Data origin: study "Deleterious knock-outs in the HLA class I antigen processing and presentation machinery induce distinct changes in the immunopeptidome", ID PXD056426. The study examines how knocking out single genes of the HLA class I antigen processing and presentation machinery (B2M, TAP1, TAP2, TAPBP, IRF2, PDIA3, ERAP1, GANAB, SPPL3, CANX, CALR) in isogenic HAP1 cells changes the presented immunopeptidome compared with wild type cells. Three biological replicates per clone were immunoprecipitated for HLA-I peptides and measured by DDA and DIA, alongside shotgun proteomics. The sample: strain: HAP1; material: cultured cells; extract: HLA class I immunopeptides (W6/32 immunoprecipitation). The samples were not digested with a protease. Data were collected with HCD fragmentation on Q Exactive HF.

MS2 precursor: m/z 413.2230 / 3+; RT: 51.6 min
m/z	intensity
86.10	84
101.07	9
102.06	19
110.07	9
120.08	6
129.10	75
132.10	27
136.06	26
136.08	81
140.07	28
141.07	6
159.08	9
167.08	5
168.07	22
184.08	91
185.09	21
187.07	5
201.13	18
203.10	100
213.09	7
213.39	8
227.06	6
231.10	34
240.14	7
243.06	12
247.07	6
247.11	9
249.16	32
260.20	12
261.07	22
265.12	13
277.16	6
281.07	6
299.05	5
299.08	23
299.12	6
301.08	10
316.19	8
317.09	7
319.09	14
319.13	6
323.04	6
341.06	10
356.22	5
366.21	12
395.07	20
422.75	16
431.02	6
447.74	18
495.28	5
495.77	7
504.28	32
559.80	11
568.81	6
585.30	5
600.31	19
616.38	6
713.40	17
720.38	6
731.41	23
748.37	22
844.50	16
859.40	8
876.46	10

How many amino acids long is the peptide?
Residue count: 10.

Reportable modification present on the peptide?
No, there is none to report.

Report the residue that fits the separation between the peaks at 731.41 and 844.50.
Taking the difference yields 113.09, in agreement with leucine or isoleucine (L/I), residue mass 113.08.

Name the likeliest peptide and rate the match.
{"TEYLDRAEKL": "99%"}

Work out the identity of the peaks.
{"86.10": "imm(L/I)", "102.06": "imm(E)", "132.10": "y1", "136.08": "imm(Y)", "203.10": "a2", "213.09": "b2-H2O", "231.10": "b2", "249.16": "int(YL-CO)", "260.20": "y2", "277.16": "int(YL)", "366.21": "y6^2", "422.75": "y7^2", "495.28": "y8-H2O^2", "495.77": "y8-NH3^2", "504.28": "y8^2", "559.80": "y9-H2O^2", "568.81": "y9^2", "616.38": "y5", "713.40": "y6-H2O", "731.41": "y6", "844.50": "y7"}

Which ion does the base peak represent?
That peak, m/z 203.10, is a2: the first 2 residues (TE), charge 1+, minus CO.

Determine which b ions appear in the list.
b2.